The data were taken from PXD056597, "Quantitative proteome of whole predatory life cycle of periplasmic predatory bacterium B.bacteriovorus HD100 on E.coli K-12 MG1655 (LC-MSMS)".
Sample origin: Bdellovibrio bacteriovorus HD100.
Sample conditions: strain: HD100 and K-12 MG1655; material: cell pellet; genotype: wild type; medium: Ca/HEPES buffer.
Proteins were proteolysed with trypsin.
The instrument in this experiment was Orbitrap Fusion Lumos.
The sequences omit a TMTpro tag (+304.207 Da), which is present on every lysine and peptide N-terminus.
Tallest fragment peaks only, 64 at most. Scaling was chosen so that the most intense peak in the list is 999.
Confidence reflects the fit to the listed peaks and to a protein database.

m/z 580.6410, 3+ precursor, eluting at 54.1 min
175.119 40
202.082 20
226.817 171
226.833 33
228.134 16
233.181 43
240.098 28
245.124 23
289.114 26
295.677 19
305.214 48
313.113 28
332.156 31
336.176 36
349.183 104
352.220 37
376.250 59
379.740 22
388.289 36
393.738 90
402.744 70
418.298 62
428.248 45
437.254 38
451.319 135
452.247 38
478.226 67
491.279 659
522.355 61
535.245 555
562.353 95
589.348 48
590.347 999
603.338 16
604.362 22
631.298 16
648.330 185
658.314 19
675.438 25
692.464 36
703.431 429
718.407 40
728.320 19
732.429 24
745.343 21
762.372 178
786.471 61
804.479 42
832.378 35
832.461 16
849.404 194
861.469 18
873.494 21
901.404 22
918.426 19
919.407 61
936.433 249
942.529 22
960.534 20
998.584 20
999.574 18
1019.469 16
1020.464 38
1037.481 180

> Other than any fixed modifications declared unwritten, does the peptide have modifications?
No.

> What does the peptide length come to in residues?
Number of residues: 14.

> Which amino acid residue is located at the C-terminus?
The residue is arginine (R).

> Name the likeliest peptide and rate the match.
ADVLTSSNLGESSR (prob. 0.99)

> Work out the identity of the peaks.
175.12 y1
349.18 y3
478.23 y4
535.25 y5
648.33 y6
762.37 y7
849.40 y8
936.43 y9
1037.48 y10
376.25 b1
491.28 b2
590.35 b3
703.43 b4
804.48 b5
245.12 y2-NH3
332.16 y3-NH3
631.30 y6-NH3
745.34 y7-NH3
832.38 y8-NH3
918.43 y9-H2O
919.41 y9-NH3
1019.47 y10-H2O
1020.46 y10-NH3
786.47 b5-H2O
873.49 b6-H2O
960.53 b7-H2O
562.35 a3
675.44 a4
202.08 int. SN
228.13 int. NL
289.11 int. SSN
305.21 tag ion

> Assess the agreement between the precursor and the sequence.
That is an error of -0.6 ppm, since the calculated m/z is 580.6413.

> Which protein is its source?
Negative regulator of flagellin synthesis (flgM, Q6MQD5), residues 38 to 51.